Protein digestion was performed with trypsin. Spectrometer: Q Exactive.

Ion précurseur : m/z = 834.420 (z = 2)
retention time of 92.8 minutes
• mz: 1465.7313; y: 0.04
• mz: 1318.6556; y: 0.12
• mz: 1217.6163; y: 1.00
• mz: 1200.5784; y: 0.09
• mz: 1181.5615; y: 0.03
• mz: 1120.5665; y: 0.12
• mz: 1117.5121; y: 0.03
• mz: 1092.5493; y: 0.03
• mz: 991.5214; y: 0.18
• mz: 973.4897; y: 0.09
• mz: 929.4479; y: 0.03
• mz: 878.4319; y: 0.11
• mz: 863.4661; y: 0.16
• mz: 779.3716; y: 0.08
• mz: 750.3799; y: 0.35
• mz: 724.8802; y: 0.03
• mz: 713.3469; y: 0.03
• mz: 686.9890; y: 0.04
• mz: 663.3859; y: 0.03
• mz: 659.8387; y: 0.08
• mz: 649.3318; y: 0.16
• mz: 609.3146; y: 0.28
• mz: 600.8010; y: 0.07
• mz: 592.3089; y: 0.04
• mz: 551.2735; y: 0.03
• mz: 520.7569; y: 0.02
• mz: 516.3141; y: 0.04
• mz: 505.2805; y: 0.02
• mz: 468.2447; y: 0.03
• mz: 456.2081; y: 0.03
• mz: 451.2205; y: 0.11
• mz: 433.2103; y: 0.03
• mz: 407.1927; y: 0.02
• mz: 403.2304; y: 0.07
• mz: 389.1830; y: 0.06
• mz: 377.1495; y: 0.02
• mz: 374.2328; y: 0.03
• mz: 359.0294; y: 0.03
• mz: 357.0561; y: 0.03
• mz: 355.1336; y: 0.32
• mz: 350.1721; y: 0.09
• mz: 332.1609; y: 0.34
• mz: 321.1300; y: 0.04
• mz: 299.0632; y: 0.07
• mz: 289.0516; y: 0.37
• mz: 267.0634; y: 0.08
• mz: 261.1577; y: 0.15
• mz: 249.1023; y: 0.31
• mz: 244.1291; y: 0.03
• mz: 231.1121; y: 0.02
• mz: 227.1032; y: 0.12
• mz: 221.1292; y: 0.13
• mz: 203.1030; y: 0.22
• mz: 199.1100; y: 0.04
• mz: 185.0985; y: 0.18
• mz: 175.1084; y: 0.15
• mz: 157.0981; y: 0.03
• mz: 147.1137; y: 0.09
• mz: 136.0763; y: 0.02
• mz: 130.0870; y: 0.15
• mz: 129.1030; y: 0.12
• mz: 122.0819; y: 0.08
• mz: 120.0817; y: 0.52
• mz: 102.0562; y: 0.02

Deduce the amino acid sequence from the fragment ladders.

Taking the precursor at m/z 834.420 with its charge of 2+, we get a neutral mass of 1666.825 Da.

y series read C-terminus first; origin at water plus a proton (19.018):
y1 147.1137: +128.0959 = K
y2 261.1577: +114.0440 = N
y3 374.2328: +113.0751 = L/I
y4 505.2805: +131.0477 = M
y5 592.3089: +87.0284 = S
y6 649.3318: +57.0229 = G
y7 750.3799: +101.0481 = T
y8 863.4661: +113.0862 = L/I
y9 991.5214: +128.0553 = Q
y10 1120.5665: +129.0451 = E
y11 1217.6163: +97.0498 = P
y12 1318.6556: +101.0393 = T
y13 1465.7313: +147.0757 = F
Subtracting the last y ion from MH+: 202.10 = perhaps T + T

b-ion ladder, read starting at the N-terminus, from a single proton (1.007):
b2 203.1030: +202.0957 = possibly A + M, or C + V, or T + T (order not shown)
b3 350.1721: +147.0691 = F
b4 451.2205: +101.0484 = T

That gives (202.0957 Da)FTPEQLTGSMLNK; these steps do not settle the rest. I and L are not distinguished.

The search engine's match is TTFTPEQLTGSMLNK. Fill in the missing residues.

Gap 202.0957 -> TT (202.095)
Total: 1666.824 Da calculated, 1666.825 Da from the precursor.

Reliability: 0.99
Fragment ions: 102.0562 [Imm-E], 120.0817 [Imm-F], 129.1030 [y1-H2O], 130.0870 [y1-NH3], 147.1137 [y1], 175.1084 [a2], 203.1030 [b2], 227.1032 [int PE], 244.1291 [y2-NH3], 261.1577 [y2], 332.1609 [b3-H2O], 350.1721 [b3], 374.2328 [y3], 377.1495 [int TGSM], 389.1830 [int GSML], 433.2103 [b4-H2O], 451.2205 [b4], 456.2081 [int TPEQ], 468.2447 [int PEQL], 505.2805 [y4], 592.3089 [y5], 600.8010 [y11-NH3++], 609.3146 [y11++], 649.3318 [y6], 659.8387 [y12++], 750.3799 [y7], 863.4661 [y8], 991.5214 [y9], 1120.5665 [y10], 1200.5784 [y11-NH3], 1217.6163 [y11], 1318.6556 [y12], 1465.7313 [y13]